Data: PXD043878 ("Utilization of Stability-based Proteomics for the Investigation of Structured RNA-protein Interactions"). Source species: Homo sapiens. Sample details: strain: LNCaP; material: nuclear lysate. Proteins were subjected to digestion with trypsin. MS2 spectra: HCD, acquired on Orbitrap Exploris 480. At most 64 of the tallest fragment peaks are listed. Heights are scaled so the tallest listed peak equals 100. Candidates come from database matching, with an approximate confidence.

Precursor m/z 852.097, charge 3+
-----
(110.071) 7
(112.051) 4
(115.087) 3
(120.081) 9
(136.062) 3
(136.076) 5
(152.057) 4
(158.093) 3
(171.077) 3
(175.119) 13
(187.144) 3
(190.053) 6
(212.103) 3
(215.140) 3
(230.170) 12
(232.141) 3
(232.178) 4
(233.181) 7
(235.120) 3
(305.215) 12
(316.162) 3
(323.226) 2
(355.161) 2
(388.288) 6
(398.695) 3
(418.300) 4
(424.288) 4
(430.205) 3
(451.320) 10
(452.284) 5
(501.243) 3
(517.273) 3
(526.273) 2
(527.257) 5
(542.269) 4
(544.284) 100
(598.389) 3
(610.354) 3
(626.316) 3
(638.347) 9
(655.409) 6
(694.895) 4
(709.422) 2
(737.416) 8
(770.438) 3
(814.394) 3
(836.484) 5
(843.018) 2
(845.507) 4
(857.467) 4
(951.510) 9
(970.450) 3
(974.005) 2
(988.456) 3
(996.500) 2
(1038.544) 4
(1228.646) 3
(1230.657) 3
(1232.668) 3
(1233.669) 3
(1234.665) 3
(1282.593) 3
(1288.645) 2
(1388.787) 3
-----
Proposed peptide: (+304.21)-M(+15.99)SSSTSSLTSSSSFSDGFK(+304.21)
Reliability: highly likely
PTMs: a TMTpro tag on the N-terminus, oxidation on M1 and a TMTpro tag on K19
Share of listed intensity explained: 16%
Backbone bonds with an ion: 8 of 18
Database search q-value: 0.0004
Taxon: Homo sapiens
Observed mass: 2553.269 Da
Stretches of unproven order: M1-S3, S4-T5, L8-F14
Assignments: imm(F) = 120.08; cleaved tag = 305.22; y(1) = 451.32; y(2) = 598.39; b(3) = 626.32; y(3) = 655.41; y(4) = 770.44; b(5) = 814.39; y(5) = 857.47; b(7)-H2O = 970.45; b(7) = 988.46